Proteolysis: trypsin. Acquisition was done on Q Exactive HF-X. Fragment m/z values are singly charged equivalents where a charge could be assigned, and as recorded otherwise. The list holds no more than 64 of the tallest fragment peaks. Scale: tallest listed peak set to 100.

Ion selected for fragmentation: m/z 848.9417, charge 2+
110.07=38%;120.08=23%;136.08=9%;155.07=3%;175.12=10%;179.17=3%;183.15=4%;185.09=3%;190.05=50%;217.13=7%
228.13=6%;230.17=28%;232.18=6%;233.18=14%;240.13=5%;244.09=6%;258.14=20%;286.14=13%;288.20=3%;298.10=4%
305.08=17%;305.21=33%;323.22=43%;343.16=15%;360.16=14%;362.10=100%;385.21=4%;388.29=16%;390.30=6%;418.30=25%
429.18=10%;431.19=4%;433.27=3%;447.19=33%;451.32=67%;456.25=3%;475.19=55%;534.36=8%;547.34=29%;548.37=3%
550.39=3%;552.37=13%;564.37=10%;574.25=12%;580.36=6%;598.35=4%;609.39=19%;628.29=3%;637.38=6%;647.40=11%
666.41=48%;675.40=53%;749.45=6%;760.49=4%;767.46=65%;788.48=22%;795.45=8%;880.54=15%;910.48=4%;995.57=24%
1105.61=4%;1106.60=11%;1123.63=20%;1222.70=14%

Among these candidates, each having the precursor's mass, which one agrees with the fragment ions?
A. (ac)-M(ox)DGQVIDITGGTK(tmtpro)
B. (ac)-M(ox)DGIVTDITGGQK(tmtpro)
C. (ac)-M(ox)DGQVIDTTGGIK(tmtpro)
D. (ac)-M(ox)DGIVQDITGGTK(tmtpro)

Chosen: D ((ac)-M(ox)DGIVQDITGGTK(tmtpro)).

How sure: confident, 99%
Fragment assignments:
190.05 b1
228.13 internal VQ
244.09 internal QD
286.14 internal DGI
298.10 b3-CH4SO
305.08 b2
305.21 cleaved tag
343.16 internal VQD
362.10 b3
385.21 internal DGIV
447.19 a4
451.32 y1
456.25 internal IVQD
475.19 b4
534.36 y2-H2O
552.37 y2
574.25 b5
609.39 y3
666.41 y4
749.45 y5-H2O
767.46 y5
880.54 y6
995.57 y7
1105.61 y8-H2O
1106.60 y8-NH3
1123.63 y8
1222.70 y9